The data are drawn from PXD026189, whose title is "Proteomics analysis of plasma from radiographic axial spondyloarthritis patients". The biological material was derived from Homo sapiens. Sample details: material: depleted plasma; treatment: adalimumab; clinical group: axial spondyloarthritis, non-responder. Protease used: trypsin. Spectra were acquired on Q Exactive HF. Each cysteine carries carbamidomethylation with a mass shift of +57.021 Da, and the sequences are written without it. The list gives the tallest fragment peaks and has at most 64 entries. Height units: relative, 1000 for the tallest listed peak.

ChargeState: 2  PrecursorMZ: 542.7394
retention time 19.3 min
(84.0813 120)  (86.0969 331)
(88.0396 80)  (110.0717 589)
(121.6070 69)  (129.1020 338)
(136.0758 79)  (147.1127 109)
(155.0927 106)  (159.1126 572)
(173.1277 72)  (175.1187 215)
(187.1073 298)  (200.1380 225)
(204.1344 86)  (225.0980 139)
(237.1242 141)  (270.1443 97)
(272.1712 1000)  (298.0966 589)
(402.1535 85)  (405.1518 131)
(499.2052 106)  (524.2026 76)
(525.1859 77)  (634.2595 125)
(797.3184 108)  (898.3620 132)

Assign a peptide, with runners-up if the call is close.
SVTYSCDPR
Confidence: 0.99

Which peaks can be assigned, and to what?
y1 = 175.1187, y2 = 272.1712, y5 = 634.2595, y6 = 797.3184, y7 = 898.3620, b2 = 187.1073, b3-H2O = 270.1443, a2 = 159.1126, imm D = 88.0396, imm Y = 136.0758

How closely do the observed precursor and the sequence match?
The calculated m/z comes out at 542.7400, for an error of -1.2 ppm.